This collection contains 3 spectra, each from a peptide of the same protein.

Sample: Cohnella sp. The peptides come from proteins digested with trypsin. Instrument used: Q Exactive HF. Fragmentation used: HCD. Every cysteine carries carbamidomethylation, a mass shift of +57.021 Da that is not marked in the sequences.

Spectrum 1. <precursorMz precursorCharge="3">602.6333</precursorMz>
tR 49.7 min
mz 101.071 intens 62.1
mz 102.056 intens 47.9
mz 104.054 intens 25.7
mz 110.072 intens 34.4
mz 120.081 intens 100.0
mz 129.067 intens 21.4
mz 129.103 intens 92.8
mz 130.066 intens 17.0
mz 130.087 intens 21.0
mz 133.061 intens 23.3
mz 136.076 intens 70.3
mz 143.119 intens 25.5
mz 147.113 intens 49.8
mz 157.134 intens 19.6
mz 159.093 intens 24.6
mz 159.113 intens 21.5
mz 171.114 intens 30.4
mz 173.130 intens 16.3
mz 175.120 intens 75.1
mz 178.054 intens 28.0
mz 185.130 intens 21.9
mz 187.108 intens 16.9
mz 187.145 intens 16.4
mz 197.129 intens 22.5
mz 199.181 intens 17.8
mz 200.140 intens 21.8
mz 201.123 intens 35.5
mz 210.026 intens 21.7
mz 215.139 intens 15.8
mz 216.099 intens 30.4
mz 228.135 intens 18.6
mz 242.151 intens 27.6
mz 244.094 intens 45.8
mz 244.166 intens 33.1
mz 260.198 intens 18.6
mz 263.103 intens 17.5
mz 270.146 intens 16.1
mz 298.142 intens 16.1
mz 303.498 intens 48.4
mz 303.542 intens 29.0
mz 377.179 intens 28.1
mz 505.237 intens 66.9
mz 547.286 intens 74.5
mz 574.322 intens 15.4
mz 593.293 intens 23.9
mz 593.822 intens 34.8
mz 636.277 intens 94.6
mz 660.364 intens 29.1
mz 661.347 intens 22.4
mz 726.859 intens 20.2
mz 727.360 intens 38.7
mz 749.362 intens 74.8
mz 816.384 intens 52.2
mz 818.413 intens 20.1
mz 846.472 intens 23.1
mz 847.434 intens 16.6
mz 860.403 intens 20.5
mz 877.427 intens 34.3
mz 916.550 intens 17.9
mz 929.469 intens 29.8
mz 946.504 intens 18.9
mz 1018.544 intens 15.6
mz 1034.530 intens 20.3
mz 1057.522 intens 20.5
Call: DQFKPEALQLMQSDR 99%
Fragment annotation:
mz 101.071 intens 62.1 Imm-Q
mz 102.056 intens 47.9 Imm-E
mz 104.054 intens 25.7 Imm-M
mz 110.072 intens 34.4 ?
mz 120.081 intens 100.0 Imm-F
mz 129.067 intens 21.4 ?
mz 129.103 intens 92.8 ?
mz 130.066 intens 17.0 ?
mz 130.087 intens 21.0 ?
mz 133.061 intens 23.3 ?
mz 136.076 intens 70.3 ?
mz 143.119 intens 25.5 ?
mz 147.113 intens 49.8 ?
mz 157.134 intens 19.6 ?
mz 159.093 intens 24.6 ?
mz 159.113 intens 21.5 ?
mz 171.114 intens 30.4 ?
mz 173.130 intens 16.3 ?
mz 175.120 intens 75.1 y1
mz 178.054 intens 28.0 ?
mz 185.130 intens 21.9 ?
mz 187.108 intens 16.9 ?
mz 187.145 intens 16.4 ?
mz 197.129 intens 22.5 ?
mz 199.181 intens 17.8 ?
mz 200.140 intens 21.8 ?
mz 201.123 intens 35.5 ?
mz 210.026 intens 21.7 ?
mz 215.139 intens 15.8 ?
mz 216.099 intens 30.4 a2
mz 228.135 intens 18.6 ?
mz 242.151 intens 27.6 ?
mz 244.094 intens 45.8 b2
mz 244.166 intens 33.1 ?
mz 260.198 intens 18.6 ?
mz 263.103 intens 17.5 ?
mz 270.146 intens 16.1 ?
mz 298.142 intens 16.1 internal-PEA
mz 303.498 intens 48.4 ?
mz 303.542 intens 29.0 ?
mz 377.179 intens 28.1 y3
mz 505.237 intens 66.9 y4
mz 547.286 intens 74.5 ?
mz 574.322 intens 15.4 ?
mz 593.293 intens 23.9 ?
mz 593.822 intens 34.8 ?
mz 636.277 intens 94.6 y5
mz 660.364 intens 29.1 ?
mz 661.347 intens 22.4 ?
mz 726.859 intens 20.2 ?
mz 727.360 intens 38.7 ?
mz 749.362 intens 74.8 y6
mz 816.384 intens 52.2 b7
mz 818.413 intens 20.1 ?
mz 846.472 intens 23.1 ?
mz 847.434 intens 16.6 ?
mz 860.403 intens 20.5 y7-NH3
mz 877.427 intens 34.3 y7
mz 916.550 intens 17.9 ?
mz 929.469 intens 29.8 b8
mz 946.504 intens 18.9 ?
mz 1018.544 intens 15.6 ?
mz 1034.530 intens 20.3 ?
mz 1057.522 intens 20.5 b9

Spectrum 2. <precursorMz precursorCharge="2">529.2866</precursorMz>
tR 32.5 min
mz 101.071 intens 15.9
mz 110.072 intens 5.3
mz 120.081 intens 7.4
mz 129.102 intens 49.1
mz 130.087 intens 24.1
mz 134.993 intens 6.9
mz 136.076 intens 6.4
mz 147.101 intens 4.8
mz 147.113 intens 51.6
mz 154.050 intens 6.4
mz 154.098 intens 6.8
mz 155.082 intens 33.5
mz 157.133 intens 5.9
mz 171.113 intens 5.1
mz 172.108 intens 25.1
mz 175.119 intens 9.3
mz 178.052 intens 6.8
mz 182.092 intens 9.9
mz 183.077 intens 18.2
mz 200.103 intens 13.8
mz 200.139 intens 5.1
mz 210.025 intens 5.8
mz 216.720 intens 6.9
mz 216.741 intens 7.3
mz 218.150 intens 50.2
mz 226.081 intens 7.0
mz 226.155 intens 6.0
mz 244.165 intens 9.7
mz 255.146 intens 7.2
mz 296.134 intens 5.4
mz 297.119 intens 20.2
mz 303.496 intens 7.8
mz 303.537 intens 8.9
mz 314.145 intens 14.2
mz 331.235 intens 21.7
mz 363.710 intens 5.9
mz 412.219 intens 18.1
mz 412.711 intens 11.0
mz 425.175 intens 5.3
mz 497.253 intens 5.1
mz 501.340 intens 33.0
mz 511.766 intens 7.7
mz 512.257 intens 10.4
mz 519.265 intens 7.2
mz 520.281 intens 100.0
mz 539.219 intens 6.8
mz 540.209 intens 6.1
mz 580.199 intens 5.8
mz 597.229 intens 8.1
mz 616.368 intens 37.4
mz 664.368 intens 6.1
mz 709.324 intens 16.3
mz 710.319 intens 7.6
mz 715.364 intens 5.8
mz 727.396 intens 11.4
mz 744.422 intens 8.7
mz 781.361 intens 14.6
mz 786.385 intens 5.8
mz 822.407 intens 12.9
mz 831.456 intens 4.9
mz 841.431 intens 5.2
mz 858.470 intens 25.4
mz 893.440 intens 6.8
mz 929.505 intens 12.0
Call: QANQDGLLAK 99%
Fragment annotation:
mz 101.071 intens 15.9 a1
mz 110.072 intens 5.3 ?
mz 120.081 intens 7.4 ?
mz 129.102 intens 49.1 y1-H2O
mz 130.087 intens 24.1 y1-NH3
mz 134.993 intens 6.9 ?
mz 136.076 intens 6.4 ?
mz 147.101 intens 4.8 ?
mz 147.113 intens 51.6 y1
mz 154.050 intens 6.4 ?
mz 154.098 intens 6.8 ?
mz 155.082 intens 33.5 ?
mz 157.133 intens 5.9 ?
mz 171.113 intens 5.1 internal-GL
mz 172.108 intens 25.1 a2
mz 175.119 intens 9.3 ?
mz 178.052 intens 6.8 ?
mz 182.092 intens 9.9 b2-H2O
mz 183.077 intens 18.2 b2-NH3
mz 200.103 intens 13.8 b2
mz 200.139 intens 5.1 y2-H2O
mz 210.025 intens 5.8 ?
mz 216.720 intens 6.9 ?
mz 216.741 intens 7.3 ?
mz 218.150 intens 50.2 y2
mz 226.081 intens 7.0 ?
mz 226.155 intens 6.0 ?
mz 244.165 intens 9.7 ?
mz 255.146 intens 7.2 ?
mz 296.134 intens 5.4 b3-H2O
mz 297.119 intens 20.2 b3-NH3
mz 303.496 intens 7.8 ?
mz 303.537 intens 8.9 ?
mz 314.145 intens 14.2 b3
mz 331.235 intens 21.7 y3
mz 363.710 intens 5.9 y7-H2O++
mz 412.219 intens 18.1 ?
mz 412.711 intens 11.0 ?
mz 425.175 intens 5.3 b4-NH3
mz 497.253 intens 5.1 ?
mz 501.340 intens 33.0 y5
mz 511.766 intens 7.7 ?
mz 512.257 intens 10.4 ?
mz 519.265 intens 7.2 ?
mz 520.281 intens 100.0 precursor-H2O++
mz 539.219 intens 6.8 b5-H2O
mz 540.209 intens 6.1 b5-NH3
mz 580.199 intens 5.8 ?
mz 597.229 intens 8.1 b6-NH3
mz 616.368 intens 37.4 y6
mz 664.368 intens 6.1 ?
mz 709.324 intens 16.3 b7-H2O
mz 710.319 intens 7.6 ?
mz 715.364 intens 5.8 ?
mz 727.396 intens 11.4 y7-NH3
mz 744.422 intens 8.7 y7
mz 781.361 intens 14.6 ?
mz 786.385 intens 5.8 ?
mz 822.407 intens 12.9 b8-H2O
mz 831.456 intens 4.9 ?
mz 841.431 intens 5.2 ?
mz 858.470 intens 25.4 y8
mz 893.440 intens 6.8 b9-H2O
mz 929.505 intens 12.0 y9

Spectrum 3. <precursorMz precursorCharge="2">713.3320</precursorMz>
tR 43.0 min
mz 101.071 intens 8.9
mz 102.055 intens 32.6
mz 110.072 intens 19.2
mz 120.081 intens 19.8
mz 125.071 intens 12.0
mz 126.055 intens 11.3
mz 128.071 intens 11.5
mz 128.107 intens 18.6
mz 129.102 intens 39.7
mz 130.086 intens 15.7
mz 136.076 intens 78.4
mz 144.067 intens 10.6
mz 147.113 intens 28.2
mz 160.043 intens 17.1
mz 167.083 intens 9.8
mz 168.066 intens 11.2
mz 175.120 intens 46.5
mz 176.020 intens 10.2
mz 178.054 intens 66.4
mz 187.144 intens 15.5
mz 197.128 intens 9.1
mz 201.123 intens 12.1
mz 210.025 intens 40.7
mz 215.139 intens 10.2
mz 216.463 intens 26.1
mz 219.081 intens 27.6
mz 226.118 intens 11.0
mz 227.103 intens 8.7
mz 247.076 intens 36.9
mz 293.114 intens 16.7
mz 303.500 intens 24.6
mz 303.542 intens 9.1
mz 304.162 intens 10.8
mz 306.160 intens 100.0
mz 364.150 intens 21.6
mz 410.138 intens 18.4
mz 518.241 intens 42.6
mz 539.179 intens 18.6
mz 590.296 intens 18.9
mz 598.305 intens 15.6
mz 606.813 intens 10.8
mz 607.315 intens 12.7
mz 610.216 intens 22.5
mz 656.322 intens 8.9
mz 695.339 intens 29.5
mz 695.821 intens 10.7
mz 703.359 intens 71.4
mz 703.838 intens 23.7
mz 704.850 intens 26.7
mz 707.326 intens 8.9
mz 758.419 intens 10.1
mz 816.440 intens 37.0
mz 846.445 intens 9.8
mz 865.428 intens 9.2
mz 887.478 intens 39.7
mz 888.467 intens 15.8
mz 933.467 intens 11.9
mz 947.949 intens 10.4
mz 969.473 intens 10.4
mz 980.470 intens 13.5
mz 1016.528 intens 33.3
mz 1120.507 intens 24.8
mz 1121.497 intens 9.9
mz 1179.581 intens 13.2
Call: DMYEALGKPDMR 99%
Fragment annotation:
mz 101.071 intens 8.9 ?
mz 102.055 intens 32.6 Imm-E
mz 110.072 intens 19.2 ?
mz 120.081 intens 19.8 ?
mz 125.071 intens 12.0 ?
mz 126.055 intens 11.3 ?
mz 128.071 intens 11.5 ?
mz 128.107 intens 18.6 ?
mz 129.102 intens 39.7 ?
mz 130.086 intens 15.7 ?
mz 136.076 intens 78.4 Imm-Y
mz 144.067 intens 10.6 ?
mz 147.113 intens 28.2 ?
mz 160.043 intens 17.1 ?
mz 167.083 intens 9.8 ?
mz 168.066 intens 11.2 ?
mz 175.120 intens 46.5 y1
mz 176.020 intens 10.2 ?
mz 178.054 intens 66.4 ?
mz 187.144 intens 15.5 ?
mz 197.128 intens 9.1 ?
mz 201.123 intens 12.1 ?
mz 210.025 intens 40.7 ?
mz 215.139 intens 10.2 ?
mz 216.463 intens 26.1 ?
mz 219.081 intens 27.6 a2
mz 226.118 intens 11.0 ?
mz 227.103 intens 8.7 ?
mz 247.076 intens 36.9 b2
mz 293.114 intens 16.7 internal-YE
mz 303.500 intens 24.6 ?
mz 303.542 intens 9.1 ?
mz 304.162 intens 10.8 ?
mz 306.160 intens 100.0 y2
mz 364.150 intens 21.6 internal-YEA
mz 410.138 intens 18.4 b3
mz 518.241 intens 42.6 y4
mz 539.179 intens 18.6 b4
mz 590.296 intens 18.9 y10++
mz 598.305 intens 15.6 ?
mz 606.813 intens 10.8 ?
mz 607.315 intens 12.7 ?
mz 610.216 intens 22.5 b5
mz 656.322 intens 8.9 ?
mz 695.339 intens 29.5 ?
mz 695.821 intens 10.7 ?
mz 703.359 intens 71.4 y6
mz 703.838 intens 23.7 ?
mz 704.850 intens 26.7 ?
mz 707.326 intens 8.9 ?
mz 758.419 intens 10.1 ?
mz 816.440 intens 37.0 y7
mz 846.445 intens 9.8 ?
mz 865.428 intens 9.2 ?
mz 887.478 intens 39.7 y8
mz 888.467 intens 15.8 ?
mz 933.467 intens 11.9 ?
mz 947.949 intens 10.4 ?
mz 969.473 intens 10.4 ?
mz 980.470 intens 13.5 ?
mz 1016.528 intens 33.3 y9
mz 1120.507 intens 24.8 b10
mz 1121.497 intens 9.9 ?
mz 1179.581 intens 13.2 y10

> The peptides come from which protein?
Extracellular solute-binding protein (KB449_06045, A0ABT6TDU5, Cohnella hashimotonis).

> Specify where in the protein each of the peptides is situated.
DMYEALGKPDMR (222-233), QANQDGLLAK (312-321), DQFKPEALQLMQSDR (437-451).

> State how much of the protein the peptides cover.
A total of 37 of 578 residues (6%).